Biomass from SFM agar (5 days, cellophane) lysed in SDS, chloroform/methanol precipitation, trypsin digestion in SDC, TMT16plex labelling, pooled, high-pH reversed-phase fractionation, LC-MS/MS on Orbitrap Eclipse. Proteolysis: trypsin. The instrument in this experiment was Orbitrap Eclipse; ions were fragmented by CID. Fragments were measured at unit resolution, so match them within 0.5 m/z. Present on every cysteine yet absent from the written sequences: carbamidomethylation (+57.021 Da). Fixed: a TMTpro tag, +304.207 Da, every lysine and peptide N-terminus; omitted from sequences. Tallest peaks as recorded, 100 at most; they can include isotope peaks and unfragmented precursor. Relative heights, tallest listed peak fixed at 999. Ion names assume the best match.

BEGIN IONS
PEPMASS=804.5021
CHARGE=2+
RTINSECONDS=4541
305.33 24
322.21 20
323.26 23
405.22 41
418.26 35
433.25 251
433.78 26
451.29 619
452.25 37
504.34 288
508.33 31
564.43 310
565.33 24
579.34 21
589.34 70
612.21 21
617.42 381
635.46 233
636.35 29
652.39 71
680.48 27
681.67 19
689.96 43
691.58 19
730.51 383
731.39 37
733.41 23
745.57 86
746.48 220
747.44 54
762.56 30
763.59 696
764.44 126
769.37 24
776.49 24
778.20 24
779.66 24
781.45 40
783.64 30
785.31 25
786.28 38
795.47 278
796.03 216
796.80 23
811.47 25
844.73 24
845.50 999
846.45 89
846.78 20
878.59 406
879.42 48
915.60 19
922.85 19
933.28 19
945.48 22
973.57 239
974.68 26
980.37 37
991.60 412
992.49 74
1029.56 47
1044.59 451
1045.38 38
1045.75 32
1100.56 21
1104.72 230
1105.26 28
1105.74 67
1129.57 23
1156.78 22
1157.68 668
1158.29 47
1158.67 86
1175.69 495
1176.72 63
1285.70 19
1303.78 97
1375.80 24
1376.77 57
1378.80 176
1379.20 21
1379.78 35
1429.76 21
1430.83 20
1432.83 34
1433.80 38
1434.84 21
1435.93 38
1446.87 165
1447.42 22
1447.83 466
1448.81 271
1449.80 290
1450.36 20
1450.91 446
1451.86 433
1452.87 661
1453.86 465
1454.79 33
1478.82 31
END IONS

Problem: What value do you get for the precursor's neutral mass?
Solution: Subtract 1.00728 from the m/z and multiply the result by 2: 1606.990 Da.

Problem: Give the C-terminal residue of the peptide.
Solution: K = lysine.

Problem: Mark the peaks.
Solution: 405.22 a1, 433.25 b1, 451.29 y1, 452.25 y1 isotope, 504.34 b2, 564.43 y2, 565.33 y2 isotope, 589.34 a3, 617.42 b3, 635.46 y3, 636.35 y3 isotope, 730.51 b4, 731.39 b4 isotope, 746.48 y4-NH3, 747.44 y4-NH3 isotope, 763.59 y4, 764.44 y4 isotope, 795.47 prec-H2O++, 845.50 b5, 846.45 b5 isotope, 878.59 y5, 879.42 y5 isotope, 973.57 b6, 991.60 y6, 992.49 y6 isotope, 1044.59 b7, 1104.72 y7, 1157.68 b8, 1175.69 y8, 1176.72 y8 isotope

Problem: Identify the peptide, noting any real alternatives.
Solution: QALLDQALK (near certain, 99%)

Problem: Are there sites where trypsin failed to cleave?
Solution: No missed sites.

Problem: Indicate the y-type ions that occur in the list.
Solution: y1, y2, y3, y4, y5, y6, y7 and y8.